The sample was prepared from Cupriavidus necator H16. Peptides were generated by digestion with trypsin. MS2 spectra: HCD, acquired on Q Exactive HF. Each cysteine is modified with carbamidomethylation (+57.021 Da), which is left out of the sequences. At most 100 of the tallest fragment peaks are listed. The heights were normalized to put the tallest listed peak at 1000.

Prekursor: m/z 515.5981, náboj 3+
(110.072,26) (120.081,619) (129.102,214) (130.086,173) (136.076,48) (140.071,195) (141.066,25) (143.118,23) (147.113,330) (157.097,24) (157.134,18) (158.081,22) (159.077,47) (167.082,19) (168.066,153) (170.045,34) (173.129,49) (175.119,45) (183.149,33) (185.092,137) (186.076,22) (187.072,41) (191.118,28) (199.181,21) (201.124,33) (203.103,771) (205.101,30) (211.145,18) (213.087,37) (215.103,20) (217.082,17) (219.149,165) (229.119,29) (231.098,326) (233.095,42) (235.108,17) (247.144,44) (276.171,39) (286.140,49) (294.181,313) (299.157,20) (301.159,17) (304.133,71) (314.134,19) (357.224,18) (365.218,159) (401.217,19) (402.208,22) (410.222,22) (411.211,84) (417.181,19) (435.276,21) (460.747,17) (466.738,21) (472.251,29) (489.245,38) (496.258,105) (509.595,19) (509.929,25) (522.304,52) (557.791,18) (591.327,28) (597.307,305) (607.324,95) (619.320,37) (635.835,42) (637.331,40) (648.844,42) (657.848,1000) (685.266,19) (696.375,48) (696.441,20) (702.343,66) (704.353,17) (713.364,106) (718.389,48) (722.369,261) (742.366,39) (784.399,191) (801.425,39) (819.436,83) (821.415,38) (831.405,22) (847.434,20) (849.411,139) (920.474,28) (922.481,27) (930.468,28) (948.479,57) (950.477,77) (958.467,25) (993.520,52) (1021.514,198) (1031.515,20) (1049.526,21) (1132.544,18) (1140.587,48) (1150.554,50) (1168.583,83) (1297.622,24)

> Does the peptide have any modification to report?
Modifications to report: none.

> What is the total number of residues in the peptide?
Peptide length = 13 residues.

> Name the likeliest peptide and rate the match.
TETVRDFVTMAFK - 0.99

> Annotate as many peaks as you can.
imm F	120.08
y1-H2O	129.10
y1-NH3	130.09
y1	147.11
int. TV-CO	173.13
int. TV	201.12
a2	203.10
int. TM-CO	205.10
b2-H2O	213.09
int. FV-CO	219.15
b2	231.10
int. TM	233.10
int. FV	247.14
y2-H2O	276.17
y2	294.18
y5++	299.16
int. TMA	304.13
b3-H2O	314.13
int. TVR	357.22
y3	365.22
int. TVRD	472.25
y4	496.26
precursor-H2O+++	509.60
precursor-H2O+++ M+1	509.93
y9++	557.79
y5	597.31
y10++	607.32
y11-H2O++	648.84
y11++	657.85
y6	696.38
b6	702.34
y12-H2O++	713.36
y12++	722.37
a7	821.42
b7-H2O	831.41
b7	849.41
b8-H2O	930.47
b8	948.48
y8	958.47
b9-H2O	1031.52
b9	1049.53

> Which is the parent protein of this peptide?
GDP-mannose 4,6-dehydratase (gmd, Q0K7P5), residues 252 to 264.

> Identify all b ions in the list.
b2, b6, b7, b8 and b9.

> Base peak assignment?
Peak m/z 657.848 -> y11++: the last 11 residues (TVRDFVTMAFK), charge 2+.